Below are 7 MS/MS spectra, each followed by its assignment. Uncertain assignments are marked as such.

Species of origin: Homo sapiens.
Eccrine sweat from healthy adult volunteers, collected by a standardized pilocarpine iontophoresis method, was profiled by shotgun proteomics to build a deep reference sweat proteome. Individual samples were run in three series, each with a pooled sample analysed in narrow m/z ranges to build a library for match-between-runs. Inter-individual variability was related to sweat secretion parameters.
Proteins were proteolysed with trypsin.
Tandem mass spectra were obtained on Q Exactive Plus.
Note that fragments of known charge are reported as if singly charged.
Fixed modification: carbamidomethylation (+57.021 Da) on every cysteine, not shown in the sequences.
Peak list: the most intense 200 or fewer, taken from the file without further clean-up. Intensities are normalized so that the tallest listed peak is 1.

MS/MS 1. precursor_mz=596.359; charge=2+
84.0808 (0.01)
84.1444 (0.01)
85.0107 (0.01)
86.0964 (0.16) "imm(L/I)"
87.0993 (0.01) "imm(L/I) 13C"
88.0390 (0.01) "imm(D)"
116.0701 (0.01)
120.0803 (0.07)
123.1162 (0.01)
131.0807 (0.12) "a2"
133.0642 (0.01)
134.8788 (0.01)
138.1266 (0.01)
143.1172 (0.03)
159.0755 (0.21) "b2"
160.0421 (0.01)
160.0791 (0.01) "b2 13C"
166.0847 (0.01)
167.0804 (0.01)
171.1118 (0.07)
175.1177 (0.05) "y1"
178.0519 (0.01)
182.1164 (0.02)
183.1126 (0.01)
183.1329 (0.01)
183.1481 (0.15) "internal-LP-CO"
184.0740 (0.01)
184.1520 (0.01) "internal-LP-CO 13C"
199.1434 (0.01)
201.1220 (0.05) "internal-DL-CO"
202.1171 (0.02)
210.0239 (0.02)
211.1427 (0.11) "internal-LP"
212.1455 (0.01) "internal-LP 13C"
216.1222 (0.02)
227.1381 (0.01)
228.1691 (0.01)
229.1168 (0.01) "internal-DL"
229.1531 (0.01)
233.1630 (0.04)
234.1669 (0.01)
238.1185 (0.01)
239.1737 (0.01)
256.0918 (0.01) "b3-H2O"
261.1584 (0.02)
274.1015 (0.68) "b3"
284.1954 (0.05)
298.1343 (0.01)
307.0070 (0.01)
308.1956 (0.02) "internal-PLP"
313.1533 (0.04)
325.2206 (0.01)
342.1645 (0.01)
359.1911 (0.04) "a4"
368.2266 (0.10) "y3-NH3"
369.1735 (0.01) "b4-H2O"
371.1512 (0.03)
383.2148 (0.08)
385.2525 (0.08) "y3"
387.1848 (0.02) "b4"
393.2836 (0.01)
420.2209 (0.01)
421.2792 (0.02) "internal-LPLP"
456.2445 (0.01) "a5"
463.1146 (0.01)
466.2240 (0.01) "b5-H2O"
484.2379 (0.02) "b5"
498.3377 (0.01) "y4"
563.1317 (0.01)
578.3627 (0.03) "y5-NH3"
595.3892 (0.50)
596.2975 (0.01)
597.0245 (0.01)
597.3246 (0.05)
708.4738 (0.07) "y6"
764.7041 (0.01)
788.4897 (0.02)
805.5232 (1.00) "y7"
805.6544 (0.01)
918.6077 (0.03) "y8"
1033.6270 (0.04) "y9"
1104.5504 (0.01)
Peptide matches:
#1 SADLPLPLPIR, 0.99
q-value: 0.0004
Organism: Homo sapiens
Precursor neutral mass: 1190.703 Da

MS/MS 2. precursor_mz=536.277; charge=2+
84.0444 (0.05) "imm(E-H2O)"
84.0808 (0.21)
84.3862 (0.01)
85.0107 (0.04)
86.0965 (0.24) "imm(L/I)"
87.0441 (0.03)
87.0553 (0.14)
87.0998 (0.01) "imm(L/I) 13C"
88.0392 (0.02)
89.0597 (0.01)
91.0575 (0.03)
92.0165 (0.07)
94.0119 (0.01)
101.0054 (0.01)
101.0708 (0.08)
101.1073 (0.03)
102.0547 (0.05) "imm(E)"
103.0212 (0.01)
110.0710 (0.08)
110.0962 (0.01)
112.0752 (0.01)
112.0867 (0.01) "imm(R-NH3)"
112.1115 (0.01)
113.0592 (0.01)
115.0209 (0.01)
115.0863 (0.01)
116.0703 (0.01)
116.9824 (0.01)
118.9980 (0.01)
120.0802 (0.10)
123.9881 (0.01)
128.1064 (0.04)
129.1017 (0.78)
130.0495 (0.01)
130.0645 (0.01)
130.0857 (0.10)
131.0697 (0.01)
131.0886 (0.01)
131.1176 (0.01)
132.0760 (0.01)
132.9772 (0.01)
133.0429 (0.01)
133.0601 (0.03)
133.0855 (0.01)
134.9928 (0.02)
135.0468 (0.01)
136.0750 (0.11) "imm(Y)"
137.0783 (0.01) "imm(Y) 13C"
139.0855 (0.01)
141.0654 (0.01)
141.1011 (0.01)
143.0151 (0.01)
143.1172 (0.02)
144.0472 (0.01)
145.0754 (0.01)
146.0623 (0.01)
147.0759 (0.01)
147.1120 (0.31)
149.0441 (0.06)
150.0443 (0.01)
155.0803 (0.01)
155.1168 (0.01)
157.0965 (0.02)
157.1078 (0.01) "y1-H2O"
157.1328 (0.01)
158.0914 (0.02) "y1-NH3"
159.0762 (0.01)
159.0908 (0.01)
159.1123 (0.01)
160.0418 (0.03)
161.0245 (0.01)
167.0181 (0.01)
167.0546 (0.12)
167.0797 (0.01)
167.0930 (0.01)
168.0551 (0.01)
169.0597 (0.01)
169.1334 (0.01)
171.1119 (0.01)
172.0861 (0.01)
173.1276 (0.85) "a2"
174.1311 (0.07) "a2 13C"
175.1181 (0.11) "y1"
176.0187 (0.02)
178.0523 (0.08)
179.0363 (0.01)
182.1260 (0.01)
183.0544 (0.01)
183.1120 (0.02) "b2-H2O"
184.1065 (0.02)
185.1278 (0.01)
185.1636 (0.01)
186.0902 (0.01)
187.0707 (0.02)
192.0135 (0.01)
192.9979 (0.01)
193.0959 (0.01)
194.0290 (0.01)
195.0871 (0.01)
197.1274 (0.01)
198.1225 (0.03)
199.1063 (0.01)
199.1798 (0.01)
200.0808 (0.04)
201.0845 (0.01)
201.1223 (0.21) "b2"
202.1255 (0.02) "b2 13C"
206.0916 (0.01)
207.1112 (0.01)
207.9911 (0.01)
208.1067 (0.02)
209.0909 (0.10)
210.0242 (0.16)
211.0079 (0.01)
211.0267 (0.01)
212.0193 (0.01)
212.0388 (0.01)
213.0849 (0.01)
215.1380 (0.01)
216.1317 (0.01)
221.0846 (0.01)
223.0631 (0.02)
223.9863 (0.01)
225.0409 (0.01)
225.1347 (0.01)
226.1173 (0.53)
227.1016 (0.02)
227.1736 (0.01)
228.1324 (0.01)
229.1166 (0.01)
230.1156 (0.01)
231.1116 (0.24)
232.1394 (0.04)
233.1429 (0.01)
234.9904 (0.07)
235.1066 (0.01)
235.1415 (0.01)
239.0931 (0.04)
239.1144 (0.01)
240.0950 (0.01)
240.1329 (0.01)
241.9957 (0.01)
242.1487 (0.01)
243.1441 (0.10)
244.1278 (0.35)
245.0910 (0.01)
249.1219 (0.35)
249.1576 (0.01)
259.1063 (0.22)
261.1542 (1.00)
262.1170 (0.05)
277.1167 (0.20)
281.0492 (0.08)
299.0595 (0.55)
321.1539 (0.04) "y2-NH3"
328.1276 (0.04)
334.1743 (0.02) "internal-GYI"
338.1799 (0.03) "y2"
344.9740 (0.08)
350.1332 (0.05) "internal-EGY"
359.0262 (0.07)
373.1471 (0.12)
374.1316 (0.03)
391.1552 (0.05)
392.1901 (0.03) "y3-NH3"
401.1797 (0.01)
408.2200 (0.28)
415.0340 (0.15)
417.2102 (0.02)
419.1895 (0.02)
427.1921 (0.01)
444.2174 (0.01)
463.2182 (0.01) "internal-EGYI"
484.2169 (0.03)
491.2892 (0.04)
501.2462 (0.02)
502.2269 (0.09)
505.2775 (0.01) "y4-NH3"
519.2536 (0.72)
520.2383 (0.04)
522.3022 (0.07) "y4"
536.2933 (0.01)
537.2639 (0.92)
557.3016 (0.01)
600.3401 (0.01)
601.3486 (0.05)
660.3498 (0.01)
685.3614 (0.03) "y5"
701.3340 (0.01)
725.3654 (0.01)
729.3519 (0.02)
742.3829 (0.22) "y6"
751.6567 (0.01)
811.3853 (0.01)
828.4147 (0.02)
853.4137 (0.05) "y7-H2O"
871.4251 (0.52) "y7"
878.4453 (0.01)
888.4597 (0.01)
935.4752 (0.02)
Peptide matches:
#1 TVEGYIAYR, 0.95
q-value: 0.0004
Organism: Homo sapiens
Precursor neutral mass: 1070.539 Da

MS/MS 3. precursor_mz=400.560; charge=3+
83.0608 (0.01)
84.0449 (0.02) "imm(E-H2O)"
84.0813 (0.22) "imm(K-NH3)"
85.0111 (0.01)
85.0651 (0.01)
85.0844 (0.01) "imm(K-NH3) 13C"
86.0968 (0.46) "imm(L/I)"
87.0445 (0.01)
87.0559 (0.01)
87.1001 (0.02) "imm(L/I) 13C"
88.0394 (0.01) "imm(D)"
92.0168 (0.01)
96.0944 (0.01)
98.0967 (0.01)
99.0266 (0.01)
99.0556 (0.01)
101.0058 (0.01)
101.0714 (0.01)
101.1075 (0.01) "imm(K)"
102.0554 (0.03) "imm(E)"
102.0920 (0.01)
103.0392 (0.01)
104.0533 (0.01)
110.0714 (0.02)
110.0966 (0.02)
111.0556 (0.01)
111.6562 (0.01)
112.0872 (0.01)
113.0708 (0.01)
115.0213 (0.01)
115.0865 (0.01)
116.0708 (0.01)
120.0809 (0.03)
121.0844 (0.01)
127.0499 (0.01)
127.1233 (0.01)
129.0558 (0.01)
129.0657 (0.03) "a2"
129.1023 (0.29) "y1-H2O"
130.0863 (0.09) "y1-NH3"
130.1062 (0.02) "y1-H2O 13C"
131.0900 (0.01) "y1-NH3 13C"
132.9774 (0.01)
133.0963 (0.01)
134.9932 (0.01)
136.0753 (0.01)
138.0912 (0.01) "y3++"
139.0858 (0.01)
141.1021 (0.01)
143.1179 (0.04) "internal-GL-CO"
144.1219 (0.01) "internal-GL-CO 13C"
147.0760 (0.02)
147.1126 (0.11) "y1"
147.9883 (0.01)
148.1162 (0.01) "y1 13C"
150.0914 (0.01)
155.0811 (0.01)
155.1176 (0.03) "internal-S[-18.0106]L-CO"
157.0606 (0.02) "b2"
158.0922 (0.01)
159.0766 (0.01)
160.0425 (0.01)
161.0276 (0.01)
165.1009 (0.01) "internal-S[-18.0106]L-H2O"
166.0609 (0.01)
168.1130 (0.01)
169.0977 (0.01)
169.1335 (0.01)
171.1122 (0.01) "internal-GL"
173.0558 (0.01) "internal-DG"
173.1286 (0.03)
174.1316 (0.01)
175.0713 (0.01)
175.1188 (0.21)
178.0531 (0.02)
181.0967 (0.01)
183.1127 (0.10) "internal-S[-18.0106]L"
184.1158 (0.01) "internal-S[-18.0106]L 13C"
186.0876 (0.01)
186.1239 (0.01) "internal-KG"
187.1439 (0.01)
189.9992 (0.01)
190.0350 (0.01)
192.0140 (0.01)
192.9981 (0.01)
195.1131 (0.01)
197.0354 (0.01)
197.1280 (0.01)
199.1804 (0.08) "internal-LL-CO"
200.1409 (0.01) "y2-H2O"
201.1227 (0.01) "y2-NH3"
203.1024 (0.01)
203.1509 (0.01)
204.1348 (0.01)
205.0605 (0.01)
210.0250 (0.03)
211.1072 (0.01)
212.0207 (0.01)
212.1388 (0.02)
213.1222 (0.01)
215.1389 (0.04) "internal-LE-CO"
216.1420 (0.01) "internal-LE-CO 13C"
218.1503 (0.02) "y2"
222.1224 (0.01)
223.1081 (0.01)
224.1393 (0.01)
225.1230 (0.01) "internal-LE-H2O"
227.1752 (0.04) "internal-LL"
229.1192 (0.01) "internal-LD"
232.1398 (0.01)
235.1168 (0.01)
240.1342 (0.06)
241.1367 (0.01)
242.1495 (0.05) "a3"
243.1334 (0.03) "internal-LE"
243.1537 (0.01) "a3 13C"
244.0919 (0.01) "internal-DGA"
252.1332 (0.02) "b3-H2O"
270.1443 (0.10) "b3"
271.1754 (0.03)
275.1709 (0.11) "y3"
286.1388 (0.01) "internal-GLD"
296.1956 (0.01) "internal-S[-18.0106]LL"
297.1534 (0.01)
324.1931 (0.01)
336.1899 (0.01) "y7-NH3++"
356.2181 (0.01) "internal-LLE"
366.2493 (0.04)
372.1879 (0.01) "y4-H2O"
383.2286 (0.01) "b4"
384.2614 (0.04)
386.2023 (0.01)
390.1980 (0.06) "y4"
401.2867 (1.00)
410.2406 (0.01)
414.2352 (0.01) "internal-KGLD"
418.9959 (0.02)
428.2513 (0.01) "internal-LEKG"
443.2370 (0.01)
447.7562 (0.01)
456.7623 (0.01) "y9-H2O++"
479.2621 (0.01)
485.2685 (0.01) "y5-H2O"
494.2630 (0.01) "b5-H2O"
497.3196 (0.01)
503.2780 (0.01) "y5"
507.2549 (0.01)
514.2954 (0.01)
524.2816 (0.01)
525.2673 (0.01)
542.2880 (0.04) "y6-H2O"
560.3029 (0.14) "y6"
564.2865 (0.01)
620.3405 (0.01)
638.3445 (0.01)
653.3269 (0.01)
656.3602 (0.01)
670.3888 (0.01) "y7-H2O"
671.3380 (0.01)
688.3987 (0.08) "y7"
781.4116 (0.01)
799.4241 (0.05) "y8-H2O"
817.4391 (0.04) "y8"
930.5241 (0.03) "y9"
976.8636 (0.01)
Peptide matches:
#1 SS[-18.0106]LLEKGLDGAK, 0.40
#2 S[-18.0106]SLLEKGLDGAK, 0.40
Localization is not certain.
Organism: Homo sapiens
Precursor neutral mass: 1198.658 Da

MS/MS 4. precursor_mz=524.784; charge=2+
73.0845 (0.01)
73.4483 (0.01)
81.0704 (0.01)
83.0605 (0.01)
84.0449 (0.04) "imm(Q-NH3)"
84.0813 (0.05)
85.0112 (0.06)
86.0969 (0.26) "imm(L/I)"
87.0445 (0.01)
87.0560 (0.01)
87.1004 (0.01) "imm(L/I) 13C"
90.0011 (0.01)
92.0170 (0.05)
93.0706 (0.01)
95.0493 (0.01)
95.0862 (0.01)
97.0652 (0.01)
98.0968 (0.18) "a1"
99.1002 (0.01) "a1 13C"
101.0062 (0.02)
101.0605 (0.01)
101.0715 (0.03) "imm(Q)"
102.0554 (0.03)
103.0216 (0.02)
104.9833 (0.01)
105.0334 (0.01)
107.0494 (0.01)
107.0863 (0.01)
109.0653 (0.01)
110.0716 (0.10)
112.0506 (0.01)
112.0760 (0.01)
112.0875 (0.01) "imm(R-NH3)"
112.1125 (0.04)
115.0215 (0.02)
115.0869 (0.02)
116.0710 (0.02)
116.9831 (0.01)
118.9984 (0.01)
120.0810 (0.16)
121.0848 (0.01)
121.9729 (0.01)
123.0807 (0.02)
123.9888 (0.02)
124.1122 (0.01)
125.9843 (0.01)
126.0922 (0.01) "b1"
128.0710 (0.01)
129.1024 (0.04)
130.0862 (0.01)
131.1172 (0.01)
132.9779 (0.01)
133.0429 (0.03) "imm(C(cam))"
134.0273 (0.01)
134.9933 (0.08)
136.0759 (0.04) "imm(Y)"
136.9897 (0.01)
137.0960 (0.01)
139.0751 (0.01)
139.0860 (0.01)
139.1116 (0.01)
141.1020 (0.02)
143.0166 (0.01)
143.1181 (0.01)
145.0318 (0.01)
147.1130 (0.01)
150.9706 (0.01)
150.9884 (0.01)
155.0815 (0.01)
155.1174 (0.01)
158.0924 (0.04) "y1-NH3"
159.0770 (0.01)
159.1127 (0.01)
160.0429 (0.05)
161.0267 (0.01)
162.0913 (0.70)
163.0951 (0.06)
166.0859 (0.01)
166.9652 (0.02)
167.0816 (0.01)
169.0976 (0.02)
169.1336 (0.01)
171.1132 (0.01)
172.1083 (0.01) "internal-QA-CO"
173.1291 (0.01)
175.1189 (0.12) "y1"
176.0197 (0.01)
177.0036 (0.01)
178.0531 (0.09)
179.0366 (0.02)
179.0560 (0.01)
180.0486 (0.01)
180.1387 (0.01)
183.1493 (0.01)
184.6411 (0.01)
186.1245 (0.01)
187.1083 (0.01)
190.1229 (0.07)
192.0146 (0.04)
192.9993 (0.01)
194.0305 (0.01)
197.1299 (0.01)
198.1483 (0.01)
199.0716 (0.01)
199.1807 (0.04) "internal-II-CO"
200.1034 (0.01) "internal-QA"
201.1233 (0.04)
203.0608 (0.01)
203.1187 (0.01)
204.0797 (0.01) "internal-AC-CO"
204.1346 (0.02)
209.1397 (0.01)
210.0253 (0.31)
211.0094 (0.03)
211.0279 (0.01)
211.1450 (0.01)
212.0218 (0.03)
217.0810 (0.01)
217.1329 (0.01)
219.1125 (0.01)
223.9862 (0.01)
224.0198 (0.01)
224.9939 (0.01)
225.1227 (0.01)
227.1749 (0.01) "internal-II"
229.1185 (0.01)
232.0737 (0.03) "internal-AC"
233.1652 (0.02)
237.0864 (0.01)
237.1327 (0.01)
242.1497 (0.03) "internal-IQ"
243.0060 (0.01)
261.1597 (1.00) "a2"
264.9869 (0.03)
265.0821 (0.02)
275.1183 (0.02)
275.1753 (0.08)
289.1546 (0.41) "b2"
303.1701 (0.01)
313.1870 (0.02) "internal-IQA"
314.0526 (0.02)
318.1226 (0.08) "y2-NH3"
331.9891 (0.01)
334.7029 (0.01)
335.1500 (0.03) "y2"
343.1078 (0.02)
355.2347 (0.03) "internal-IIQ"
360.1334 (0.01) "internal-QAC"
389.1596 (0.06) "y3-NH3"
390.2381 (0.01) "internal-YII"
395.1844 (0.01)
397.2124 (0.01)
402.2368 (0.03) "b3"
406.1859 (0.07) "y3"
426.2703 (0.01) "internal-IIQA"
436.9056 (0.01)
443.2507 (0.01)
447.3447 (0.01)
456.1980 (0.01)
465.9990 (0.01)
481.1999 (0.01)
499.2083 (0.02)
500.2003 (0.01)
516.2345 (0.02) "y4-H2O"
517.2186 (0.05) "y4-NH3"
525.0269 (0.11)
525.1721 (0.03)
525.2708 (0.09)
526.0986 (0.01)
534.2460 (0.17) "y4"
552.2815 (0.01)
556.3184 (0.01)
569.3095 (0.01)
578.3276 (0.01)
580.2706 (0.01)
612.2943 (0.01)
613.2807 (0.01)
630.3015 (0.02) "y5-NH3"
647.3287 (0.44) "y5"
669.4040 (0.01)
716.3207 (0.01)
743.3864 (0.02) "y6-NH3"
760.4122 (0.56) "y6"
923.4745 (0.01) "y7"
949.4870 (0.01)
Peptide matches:
#1 [+26.0157]-VYIIQACR, 0.85
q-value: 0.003
Organism: Homo sapiens
Precursor neutral mass: 1047.553 Da

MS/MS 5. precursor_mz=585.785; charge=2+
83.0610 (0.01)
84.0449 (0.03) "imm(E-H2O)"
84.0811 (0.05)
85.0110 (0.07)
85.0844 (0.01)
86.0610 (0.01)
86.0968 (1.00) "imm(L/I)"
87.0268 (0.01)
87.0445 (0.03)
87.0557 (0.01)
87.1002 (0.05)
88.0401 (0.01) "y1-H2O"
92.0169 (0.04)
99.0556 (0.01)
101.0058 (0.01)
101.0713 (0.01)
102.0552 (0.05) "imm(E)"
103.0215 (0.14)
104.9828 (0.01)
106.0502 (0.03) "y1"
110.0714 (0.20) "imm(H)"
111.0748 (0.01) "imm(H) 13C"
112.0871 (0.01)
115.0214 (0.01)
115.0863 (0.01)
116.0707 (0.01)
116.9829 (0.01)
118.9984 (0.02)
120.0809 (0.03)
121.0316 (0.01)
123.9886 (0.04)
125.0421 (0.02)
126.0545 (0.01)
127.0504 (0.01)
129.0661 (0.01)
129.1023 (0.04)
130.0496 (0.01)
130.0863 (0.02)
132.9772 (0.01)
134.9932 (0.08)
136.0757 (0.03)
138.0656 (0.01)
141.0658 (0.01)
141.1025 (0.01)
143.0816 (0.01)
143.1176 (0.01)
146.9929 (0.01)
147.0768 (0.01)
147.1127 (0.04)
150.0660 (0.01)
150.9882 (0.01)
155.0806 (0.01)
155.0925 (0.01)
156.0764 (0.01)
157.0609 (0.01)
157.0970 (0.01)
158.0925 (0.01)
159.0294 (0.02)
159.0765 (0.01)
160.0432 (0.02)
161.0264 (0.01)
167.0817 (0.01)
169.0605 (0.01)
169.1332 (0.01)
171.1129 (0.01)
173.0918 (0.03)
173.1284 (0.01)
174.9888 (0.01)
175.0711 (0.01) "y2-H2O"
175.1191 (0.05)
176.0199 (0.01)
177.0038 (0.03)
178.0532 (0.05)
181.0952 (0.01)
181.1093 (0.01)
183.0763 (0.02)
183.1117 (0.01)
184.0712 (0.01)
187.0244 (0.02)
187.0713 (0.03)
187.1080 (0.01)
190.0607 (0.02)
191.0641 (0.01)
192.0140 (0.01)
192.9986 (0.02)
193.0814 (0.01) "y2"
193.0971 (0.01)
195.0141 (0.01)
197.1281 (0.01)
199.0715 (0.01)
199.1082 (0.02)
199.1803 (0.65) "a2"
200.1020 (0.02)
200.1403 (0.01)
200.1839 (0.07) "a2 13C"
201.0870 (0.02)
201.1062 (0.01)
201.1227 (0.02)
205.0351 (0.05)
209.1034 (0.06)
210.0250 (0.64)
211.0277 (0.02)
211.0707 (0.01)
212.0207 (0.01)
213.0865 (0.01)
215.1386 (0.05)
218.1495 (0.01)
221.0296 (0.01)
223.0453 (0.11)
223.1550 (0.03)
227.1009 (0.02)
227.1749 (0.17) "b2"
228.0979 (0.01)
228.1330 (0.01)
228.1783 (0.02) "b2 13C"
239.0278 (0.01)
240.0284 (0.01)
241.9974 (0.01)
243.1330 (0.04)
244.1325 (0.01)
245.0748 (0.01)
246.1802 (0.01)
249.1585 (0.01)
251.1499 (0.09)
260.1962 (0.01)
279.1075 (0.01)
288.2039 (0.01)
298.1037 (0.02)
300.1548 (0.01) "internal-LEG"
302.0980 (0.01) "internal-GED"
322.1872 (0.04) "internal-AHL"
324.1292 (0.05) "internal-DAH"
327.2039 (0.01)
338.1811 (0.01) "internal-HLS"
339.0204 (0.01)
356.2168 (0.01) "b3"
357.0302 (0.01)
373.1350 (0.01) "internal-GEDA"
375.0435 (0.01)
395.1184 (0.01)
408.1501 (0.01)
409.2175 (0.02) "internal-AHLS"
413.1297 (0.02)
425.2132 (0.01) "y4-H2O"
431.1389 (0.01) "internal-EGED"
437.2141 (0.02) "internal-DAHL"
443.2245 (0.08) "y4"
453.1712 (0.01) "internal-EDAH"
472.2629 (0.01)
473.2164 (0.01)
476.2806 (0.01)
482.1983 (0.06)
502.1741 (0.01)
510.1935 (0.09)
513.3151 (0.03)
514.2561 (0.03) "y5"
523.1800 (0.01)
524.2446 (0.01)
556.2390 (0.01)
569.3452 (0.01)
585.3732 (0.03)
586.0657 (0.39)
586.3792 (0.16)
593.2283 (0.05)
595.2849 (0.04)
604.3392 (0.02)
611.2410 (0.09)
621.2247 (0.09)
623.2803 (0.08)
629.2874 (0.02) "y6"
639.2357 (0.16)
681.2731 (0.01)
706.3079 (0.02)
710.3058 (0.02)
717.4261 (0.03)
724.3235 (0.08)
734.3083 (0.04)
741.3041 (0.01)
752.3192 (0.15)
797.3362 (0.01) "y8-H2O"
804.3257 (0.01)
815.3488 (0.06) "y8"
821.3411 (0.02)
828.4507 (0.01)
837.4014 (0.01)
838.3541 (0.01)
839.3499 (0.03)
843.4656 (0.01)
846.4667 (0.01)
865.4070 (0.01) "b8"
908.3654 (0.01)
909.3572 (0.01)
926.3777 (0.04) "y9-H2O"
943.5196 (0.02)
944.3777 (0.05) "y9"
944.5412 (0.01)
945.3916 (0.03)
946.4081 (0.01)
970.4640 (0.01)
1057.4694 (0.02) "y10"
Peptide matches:
#1 LLEGEDAHLSS, 0.95
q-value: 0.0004
Precursor neutral mass: 1169.555 Da

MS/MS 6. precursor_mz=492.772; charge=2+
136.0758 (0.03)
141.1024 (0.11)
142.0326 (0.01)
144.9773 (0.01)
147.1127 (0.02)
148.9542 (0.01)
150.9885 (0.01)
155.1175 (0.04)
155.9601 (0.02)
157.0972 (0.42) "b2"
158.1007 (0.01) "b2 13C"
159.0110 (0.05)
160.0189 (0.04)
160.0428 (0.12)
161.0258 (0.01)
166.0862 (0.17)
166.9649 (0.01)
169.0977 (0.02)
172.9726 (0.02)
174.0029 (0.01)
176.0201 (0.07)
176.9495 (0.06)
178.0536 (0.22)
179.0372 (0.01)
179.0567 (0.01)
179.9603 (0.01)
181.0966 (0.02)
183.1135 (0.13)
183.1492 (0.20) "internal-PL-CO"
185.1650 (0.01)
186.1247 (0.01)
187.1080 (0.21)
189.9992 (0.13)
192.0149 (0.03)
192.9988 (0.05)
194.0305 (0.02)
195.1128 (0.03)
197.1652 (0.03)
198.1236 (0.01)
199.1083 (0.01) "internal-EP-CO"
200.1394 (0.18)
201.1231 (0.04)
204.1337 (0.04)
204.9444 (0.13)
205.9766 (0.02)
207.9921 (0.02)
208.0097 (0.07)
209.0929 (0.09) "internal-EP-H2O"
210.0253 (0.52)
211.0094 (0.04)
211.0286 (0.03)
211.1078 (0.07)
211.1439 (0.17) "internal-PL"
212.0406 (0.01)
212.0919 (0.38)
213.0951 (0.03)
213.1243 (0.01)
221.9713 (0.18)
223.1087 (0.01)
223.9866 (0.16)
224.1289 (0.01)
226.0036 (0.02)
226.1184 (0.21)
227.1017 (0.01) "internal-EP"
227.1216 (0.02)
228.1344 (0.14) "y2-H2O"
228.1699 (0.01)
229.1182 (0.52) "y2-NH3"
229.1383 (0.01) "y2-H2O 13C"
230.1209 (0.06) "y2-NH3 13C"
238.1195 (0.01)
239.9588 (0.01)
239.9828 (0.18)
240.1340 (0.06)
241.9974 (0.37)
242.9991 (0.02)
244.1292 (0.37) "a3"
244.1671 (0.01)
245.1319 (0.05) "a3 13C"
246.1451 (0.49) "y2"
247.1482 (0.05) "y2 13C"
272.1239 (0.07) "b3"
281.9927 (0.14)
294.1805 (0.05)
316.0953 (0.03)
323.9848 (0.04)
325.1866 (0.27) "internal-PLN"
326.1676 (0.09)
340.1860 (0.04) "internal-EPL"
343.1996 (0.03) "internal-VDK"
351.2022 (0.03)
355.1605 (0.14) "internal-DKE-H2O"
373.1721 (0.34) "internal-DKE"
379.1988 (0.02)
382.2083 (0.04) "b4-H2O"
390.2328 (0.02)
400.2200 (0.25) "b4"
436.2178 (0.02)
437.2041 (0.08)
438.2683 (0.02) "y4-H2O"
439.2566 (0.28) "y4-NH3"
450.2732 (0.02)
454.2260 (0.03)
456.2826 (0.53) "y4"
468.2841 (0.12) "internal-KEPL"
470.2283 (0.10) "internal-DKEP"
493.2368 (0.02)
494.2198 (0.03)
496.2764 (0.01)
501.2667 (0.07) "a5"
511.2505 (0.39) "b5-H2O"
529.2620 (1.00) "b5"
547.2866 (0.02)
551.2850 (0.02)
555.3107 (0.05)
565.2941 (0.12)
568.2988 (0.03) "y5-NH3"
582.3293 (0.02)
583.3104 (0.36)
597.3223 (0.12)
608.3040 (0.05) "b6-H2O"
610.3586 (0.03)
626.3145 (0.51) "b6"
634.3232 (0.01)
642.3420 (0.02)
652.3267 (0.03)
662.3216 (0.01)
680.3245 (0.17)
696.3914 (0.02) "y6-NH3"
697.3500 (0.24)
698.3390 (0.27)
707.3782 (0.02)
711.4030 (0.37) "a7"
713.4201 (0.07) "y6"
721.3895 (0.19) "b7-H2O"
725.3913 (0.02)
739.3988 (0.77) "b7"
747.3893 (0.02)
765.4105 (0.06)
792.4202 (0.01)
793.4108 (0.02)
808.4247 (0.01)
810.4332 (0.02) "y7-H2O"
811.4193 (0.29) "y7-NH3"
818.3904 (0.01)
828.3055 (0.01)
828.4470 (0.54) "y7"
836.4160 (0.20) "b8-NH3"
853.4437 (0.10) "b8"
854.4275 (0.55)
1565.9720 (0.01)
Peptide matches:
#1 GVDKEPLNL, 0.99
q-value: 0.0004
Organism: Homo sapiens
Precursor neutral mass: 983.529 Da

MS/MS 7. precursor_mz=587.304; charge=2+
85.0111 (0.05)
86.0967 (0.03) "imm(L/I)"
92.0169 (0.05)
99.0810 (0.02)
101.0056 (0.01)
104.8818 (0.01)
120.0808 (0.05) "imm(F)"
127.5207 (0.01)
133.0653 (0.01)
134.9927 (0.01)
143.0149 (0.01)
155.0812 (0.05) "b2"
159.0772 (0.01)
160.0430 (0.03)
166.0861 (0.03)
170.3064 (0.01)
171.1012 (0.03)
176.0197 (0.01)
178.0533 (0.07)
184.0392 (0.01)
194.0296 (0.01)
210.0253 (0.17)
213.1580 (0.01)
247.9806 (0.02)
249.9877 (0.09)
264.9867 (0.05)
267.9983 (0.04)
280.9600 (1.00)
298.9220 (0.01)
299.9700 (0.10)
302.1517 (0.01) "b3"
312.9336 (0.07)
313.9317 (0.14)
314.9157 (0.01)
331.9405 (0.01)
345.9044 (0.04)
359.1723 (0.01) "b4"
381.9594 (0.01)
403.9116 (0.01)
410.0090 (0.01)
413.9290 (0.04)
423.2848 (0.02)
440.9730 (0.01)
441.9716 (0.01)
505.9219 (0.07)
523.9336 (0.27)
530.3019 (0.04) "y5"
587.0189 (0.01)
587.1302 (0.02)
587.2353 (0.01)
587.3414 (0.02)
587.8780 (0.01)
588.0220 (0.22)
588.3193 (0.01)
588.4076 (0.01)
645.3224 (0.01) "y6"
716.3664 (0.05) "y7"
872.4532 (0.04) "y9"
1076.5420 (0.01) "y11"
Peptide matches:
#1 PGFGVADALGNR, 0.90
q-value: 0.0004
Organism: Homo sapiens
Precursor neutral mass: 1172.593 Da